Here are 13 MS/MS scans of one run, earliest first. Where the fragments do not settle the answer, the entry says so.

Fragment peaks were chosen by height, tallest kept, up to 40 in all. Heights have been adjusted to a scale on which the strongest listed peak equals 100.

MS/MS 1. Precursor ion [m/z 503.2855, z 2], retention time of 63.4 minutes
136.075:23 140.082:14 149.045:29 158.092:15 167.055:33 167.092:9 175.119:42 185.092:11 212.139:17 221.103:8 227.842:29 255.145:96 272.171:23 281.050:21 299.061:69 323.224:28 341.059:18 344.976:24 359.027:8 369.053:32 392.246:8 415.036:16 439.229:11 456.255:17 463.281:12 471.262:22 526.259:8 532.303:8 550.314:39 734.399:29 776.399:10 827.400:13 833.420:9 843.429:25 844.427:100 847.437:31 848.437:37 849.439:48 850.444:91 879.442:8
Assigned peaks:
- 158.092: y1-NH3+
- 175.119: y1+
- 255.145: y2-NH3+
- 272.171: y2+
- 392.246: b1+
- 439.229: y4-NH3+
- 456.255: y4+
- 463.281: b2+
- 526.259: y5-NH3+
- 532.303: b3-H2O+
- 550.314: b3+
- 734.399: b5+
Proposed sequence: [+304.2071]-SASPSPR
Posterior probability: 0.98
Modifications: a TMTpro tag on the N-terminus | Mass error: -1.1 ppm | Cleavages seen: 5 of 6

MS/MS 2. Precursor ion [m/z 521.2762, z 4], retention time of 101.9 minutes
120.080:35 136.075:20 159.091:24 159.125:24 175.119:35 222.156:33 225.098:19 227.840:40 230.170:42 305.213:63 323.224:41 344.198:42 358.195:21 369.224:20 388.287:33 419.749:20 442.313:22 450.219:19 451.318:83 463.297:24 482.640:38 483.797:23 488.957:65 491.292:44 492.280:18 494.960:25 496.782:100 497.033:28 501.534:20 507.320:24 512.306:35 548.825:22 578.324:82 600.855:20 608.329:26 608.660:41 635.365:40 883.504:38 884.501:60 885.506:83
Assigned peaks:
- 159.091: imm. W
- 305.213: intact tag
- 358.195: b3++
- 442.313: y2++
- 450.219: b5-H3PO4++
- 451.318: y1+
- 463.297: a1+
- 491.292: b1+
- 496.782: precursor-H3PO4++++
- 497.033: precursor-H3PO4++++ iso1
- 578.324: b2+
- 600.855: y5++
- 635.365: y6-H3PO4++
Proposed sequence: [+304.2071]-WSHS[+79.9663]DSDK[+304.2071]K[+304.2071]
Posterior probability: 0.95
Modifications: a TMTpro tag on the N-terminus, phosphorylation on S4, a TMTpro tag on K8 and a TMTpro tag on K9 | Mass error: -0.4 ppm | Cleavages seen: 6 of 8

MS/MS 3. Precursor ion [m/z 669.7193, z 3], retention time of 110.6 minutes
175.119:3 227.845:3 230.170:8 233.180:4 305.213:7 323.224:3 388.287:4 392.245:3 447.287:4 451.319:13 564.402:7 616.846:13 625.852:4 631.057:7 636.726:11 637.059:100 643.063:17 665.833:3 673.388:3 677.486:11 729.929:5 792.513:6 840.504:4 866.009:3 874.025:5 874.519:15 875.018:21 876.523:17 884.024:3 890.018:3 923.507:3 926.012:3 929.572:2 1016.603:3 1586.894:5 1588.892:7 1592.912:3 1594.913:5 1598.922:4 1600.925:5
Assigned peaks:
- 305.213: intact tag
- 392.245: b1+
- 447.287: b3-H3PO4++
- 451.319: y1+
- 564.402: y2+
- 616.846: b6-H3PO4++
- 637.059: precursor-H3PO4+++
- 665.833: b6++
- 673.388: b7-H3PO4++
- 677.486: y3+
- 729.929: b8-H3PO4++
- 792.513: y4+
- 929.572: y5+
- 1016.603: y6+
Proposed sequence: [+304.2071]-SK[+304.2071]S[+79.9663]SHDLLK[+304.2071]
Posterior probability: 0.95
Modifications: a TMTpro tag on the N-terminus, a TMTpro tag on K2, phosphorylation on S3 and a TMTpro tag on K9 | Mass error: -1.1 ppm | Cleavages seen: 7 of 8

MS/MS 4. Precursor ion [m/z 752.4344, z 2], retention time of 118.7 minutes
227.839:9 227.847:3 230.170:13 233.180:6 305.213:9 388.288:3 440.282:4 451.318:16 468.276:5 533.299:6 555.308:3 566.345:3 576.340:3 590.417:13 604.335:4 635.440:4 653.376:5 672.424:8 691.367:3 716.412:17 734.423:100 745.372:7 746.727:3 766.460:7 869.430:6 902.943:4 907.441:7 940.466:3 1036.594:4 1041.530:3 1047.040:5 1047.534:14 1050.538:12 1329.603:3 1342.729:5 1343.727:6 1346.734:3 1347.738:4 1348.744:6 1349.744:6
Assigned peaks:
- 305.213: intact tag
- 440.282: a1+
- 451.318: y1+
- 468.276: b1+
- 555.308: b2+
- 635.440: y3+
- 869.430: b5+
- 940.466: b6+
- 1036.594: y7+
Proposed sequence: [+304.2071]-YSQADALK[+304.2071]
Posterior probability: 0.90
Modifications: a TMTpro tag on the N-terminus and a TMTpro tag on K8 | Mass error: -3.2 ppm | Cleavages seen: 5 of 7

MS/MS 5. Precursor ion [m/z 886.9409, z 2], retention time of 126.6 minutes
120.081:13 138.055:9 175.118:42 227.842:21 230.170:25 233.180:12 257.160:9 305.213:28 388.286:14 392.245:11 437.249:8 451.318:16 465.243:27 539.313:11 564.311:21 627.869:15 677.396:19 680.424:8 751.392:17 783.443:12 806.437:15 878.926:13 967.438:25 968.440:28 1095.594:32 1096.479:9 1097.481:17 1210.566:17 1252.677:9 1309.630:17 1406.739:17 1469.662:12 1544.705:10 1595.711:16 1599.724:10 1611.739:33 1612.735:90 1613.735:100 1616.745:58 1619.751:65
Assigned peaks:
- 120.081: imm. F
- 175.118: y1+
- 257.160: y2-NH3+
- 305.213: intact tag
- 437.249: a1+
- 465.243: b1+
- 564.311: b2+
- 677.396: b3+
- 806.437: b4+
- 967.438: y8+
- 968.440: y8+ iso1
- 1096.479: y9+
Proposed sequence: [+304.2071]-C[+57.0215]VIEGNNC[+57.0215]TFVR
Posterior probability: 0.90
Modifications: a TMTpro tag on the N-terminus, carbamidomethylation on C1 and carbamidomethylation on C8 | Mass error: +0.1 ppm | Cleavages seen: 5 of 11

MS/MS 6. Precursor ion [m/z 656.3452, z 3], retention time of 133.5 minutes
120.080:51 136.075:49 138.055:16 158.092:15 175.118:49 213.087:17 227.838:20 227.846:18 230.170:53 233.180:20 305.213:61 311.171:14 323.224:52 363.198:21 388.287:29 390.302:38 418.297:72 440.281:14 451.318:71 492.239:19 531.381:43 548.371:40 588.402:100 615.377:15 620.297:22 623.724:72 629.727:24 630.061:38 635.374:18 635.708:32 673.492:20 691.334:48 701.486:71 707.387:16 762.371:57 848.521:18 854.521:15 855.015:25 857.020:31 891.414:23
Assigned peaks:
- 158.092: y1-NH3+
- 175.118: y1+
- 305.213: intact tag
- 363.198: y3+
- 390.302: a1+
- 418.297: b1+
- 492.239: y4+
- 531.381: b2+
- 588.402: b3+
- 620.297: y5+
- 673.492: a4+
- 691.334: y6+
- 701.486: b4+
- 762.371: y7+
- 848.521: b5+
- 891.414: y8+
Proposed sequence: [+304.2071]-LIGLM[+15.9949]NNEAAQESTR
Posterior probability: 0.99
Modifications: a TMTpro tag on the N-terminus and oxidation on M5 | Mass error: +1.2 ppm | Cleavages seen: 12 of 14

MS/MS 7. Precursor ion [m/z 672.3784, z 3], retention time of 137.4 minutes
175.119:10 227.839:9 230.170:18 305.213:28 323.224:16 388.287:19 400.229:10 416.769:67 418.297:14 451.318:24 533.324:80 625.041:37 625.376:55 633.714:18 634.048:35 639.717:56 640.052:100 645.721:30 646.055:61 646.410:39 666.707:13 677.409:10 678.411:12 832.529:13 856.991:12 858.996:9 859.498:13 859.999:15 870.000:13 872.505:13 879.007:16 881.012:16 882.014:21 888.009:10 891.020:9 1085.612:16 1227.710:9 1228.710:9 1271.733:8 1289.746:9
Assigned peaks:
- 305.213: intact tag
- 416.769: y4++
- 418.297: b1+
- 451.318: y1+
- 533.324: b2+
- 639.717: precursor-H3PO4+++
- 640.052: precursor-H3PO4+++ iso1
- 646.410: b3+
- 832.529: y4+
- 1085.612: b8-H3PO4+
- 1271.733: y9-H3PO4+
Proposed sequence: [+304.2071]-LDIPTGTT[+79.9663]PQRK[+304.2071]
Posterior probability: 0.55
Other candidates: [+304.2071]-LDIPT[+79.9663]GTTPQRK[+304.2071] 0.15; [+304.2071]-LDIPTGT[+79.9663]TPQRK[+304.2071] 0.15
The doubt is over which residue is modified.

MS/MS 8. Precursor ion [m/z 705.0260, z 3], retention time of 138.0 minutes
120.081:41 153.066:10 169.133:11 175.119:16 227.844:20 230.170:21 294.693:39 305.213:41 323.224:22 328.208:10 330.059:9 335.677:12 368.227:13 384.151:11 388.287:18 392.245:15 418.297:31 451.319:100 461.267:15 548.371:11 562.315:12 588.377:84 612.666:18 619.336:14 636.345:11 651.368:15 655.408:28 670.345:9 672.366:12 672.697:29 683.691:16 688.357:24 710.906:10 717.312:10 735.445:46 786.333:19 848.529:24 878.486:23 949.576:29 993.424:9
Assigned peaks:
- 120.081: imm. F
- 294.693: y2++
- 305.213: intact tag
- 368.227: y3++
- 392.245: b1+
- 451.319: y1+
- 461.267: b2-H3PO4+
- 562.315: b3-H3PO4+
- 588.377: y2+
- 619.336: b4-H3PO4+
- 672.366: precursor-H3PO4+++
- 672.697: precursor-H3PO4+++ iso1
- 683.691: precursor-CH4SO+++
- 717.312: b4+
- 735.445: y3+
- 786.333: b5-H2O+
- 848.529: y4+
- 949.576: y5+
Proposed sequence: [+304.2071]-SS[+79.9663]TGSM[+15.9949]NVTLFHK[+304.2071]
Posterior probability: 0.80
Other candidates: [+304.2071]-SST[+79.9663]GSM[+15.9949]NVTLFHK[+304.2071] 0.15
The doubt is over which residue is modified.

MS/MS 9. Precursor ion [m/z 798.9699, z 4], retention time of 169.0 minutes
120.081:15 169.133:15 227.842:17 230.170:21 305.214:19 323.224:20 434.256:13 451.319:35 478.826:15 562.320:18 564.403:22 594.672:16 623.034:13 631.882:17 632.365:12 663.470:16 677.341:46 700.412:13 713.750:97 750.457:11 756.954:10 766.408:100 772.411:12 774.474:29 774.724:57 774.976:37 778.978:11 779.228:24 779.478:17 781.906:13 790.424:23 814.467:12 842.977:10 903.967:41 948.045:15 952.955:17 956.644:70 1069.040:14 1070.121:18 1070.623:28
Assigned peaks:
- 305.214: intact tag
- 434.256: b1+
- 451.319: y1+
- 478.826: y6++
- 564.403: y2+
- 663.470: y3+
- 677.341: b3+
- 772.411: b4-H2O+
- 774.474: precursor-H3PO4++++
- 774.724: precursor-H3PO4++++ iso1
- 774.976: precursor-H3PO4++++ iso2
- 790.424: b4+
- 956.644: y6+
- 1070.121: b14-H3PO4++
- 1070.623: b14-H3PO4++ iso1
Proposed sequence: [+304.2071]-EQDLPLAEAVRPK[+304.2071]T[+79.9663]PPVVIK[+304.2071]
Posterior probability: 0.90
Modifications: a TMTpro tag on the N-terminus, a TMTpro tag on K13, phosphorylation on T14 and a TMTpro tag on K20 | Mass error: +0.0 ppm | Cleavages seen: 7 of 19

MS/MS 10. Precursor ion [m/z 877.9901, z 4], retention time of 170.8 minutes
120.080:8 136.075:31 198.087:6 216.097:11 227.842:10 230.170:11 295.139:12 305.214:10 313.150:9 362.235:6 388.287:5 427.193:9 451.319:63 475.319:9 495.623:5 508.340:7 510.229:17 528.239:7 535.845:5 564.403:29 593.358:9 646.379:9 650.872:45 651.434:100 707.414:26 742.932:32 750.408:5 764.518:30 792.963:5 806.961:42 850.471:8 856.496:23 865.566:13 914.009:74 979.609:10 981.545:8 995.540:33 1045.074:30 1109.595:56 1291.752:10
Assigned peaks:
- 136.075: imm. Y
- 198.087: internal SQ-H2O
- 216.097: internal SQ
- 295.139: internal PSQ-H2O
- 305.214: intact tag
- 313.150: internal PSQ
- 362.235: b1+
- 427.193: internal PSQN
- 451.319: y1+
- 475.319: b2+
- 528.239: internal PSQNT
- 535.845: b4++
- 564.403: y2+
- 593.358: b5++
- 646.379: y9++
- 650.872: b6++
- 651.434: y3+
- 707.414: b7++
- 742.932: b8++
- 764.518: y4+
- 806.961: b9++
- 856.496: b10++
- 865.566: y5+
- 914.009: b11++
- 979.609: y6+
- 995.540: b12++
- 1045.074: b13++
- 1109.595: b14++
- 1291.752: y9+
Proposed sequence: [+304.2071]-GIYK[+304.2071]DDIAQVDYVEPSQNTISLK[+304.2071]
Posterior probability: 0.99
Modifications: a TMTpro tag on the N-terminus, a TMTpro tag on K4 and a TMTpro tag on K23 | Mass error: +0.9 ppm | Cleavages seen: 19 of 22

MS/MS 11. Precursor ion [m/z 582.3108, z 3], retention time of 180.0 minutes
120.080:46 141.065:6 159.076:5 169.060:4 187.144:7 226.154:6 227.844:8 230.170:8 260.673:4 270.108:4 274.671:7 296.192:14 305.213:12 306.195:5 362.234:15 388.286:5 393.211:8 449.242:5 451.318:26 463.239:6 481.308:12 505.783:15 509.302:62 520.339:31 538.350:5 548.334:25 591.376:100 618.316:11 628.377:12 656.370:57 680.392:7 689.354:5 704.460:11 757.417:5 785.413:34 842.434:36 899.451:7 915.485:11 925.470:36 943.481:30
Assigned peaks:
- 120.080: imm. F
- 141.065: internal GT-H2O
- 159.076: internal GT
- 260.673: y2-H3PO4++
- 296.192: y3-H3PO4++
- 305.213: intact tag
- 362.234: b1+
- 393.211: y4-NH3++
- 451.318: y1+
- 481.308: a2+
- 509.302: b2+
- 520.339: y2-H3PO4+
- 591.376: y3-H3PO4+
- 618.316: y2+
- 628.377: a3+
- 656.370: b3+
- 689.354: y3+
- 704.460: y4-H3PO4+
- 757.417: a4+
- 785.413: b4+
- 842.434: b5+
- 915.485: a6+
- 925.470: b6-H2O+
- 943.481: b6+
Proposed sequence: [+304.2071]-GFFEGTIAS[+79.9663]K[+304.2071]
Posterior probability: 0.99
Modifications: a TMTpro tag on the N-terminus, phosphorylation on S9 and a TMTpro tag on K10 | Mass error: +0.7 ppm | Cleavages seen: 9 of 9

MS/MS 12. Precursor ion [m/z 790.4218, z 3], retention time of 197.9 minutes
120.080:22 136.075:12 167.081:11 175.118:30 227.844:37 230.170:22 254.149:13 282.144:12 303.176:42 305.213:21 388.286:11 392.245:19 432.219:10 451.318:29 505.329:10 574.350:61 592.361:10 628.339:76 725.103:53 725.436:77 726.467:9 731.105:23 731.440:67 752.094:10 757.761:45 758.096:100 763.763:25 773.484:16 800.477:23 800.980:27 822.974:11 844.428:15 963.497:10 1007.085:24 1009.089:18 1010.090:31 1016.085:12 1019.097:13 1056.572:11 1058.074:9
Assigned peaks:
- 120.080: imm. F
- 175.118: y1+
- 303.176: y2+
- 305.213: intact tag
- 392.245: b1+
- 432.219: y3+
- 505.329: b2+
- 574.350: b3-H3PO4+
- 628.339: y5+
- 757.761: precursor-H3PO4+++
- 758.096: precursor-H3PO4+++ iso1
- 800.477: y11-H3PO4++
- 800.980: y11-H3PO4++ iso1
- 844.428: y7-H3PO4+
Proposed sequence: [+304.2071]-SLS[+79.9663]PLIK[+304.2071]FS[+79.9663]PVEQR
Posterior probability: 0.99
Modifications: a TMTpro tag on the N-terminus, phosphorylation on S3, a TMTpro tag on K7 and phosphorylation on S9 | Mass error: -0.8 ppm | Cleavages seen: 6 of 13

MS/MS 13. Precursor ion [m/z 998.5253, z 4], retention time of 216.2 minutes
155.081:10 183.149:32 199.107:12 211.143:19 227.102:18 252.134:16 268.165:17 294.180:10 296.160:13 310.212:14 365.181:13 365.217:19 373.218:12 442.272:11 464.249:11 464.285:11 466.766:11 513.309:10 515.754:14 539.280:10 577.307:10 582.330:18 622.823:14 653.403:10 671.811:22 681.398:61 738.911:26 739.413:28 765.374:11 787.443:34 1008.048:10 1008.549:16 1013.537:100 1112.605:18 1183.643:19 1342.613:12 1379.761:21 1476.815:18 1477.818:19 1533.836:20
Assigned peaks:
- 155.081: internal GP
- 183.149: internal PI-CO
- 199.107: internal PT
- 211.143: internal PI
- 227.102: internal PE
- 252.134: y4-NH3++
- 268.165: internal VPA
- 294.180: internal PPV
- 296.160: internal PPT
- 310.212: internal PIV
- 365.217: internal PPVA
- 373.218: y3+
- 442.272: b1+
- 464.285: internal PPVAV
- 513.309: b2+
- 515.754: b7-H2O++
- 539.280: internal PPTSVG
- 577.307: y5+
- 582.330: b3-H3PO4+
- 622.823: b9-H3PO4++
- 671.811: b9++
- 681.398: b4-H3PO4+
- 738.911: y14++
- 739.413: y14++ iso1
- 787.443: y7+
- 1008.048: y20++
- 1008.549: y20++ iso1
- 1013.537: y9+
- 1112.605: y10+
- 1183.643: y11+
- 1342.613: b9+
- 1379.761: y13+
- 1476.815: y14+
- 1477.818: y14+ iso1
- 1533.836: y15+
Proposed sequence: [+304.2071]-HAS[+79.9663]VPATFM[+15.9949]PIVVPEPPTSVGPPVAVPEPIGFPTR
Posterior probability: 0.80
Other candidates: [+304.2071]-HASVPAT[+79.9663]FM[+15.9949]PIVVPEPPTSVGPPVAVPEPIGFPTR 0.10
The doubt is over which residue is modified.

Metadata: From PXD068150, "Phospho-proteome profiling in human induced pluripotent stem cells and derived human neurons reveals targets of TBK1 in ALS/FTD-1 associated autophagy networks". The sample was prepared from Homo sapiens. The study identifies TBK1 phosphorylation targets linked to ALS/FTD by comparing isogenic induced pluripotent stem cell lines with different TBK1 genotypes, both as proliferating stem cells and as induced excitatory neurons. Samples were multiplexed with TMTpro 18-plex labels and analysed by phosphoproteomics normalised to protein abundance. Recorded for this sample: method: TMTpro 18-plex, Orbitrap HCD MS2. Digestion protease: trypsin. Precursor fragmentation: HCD.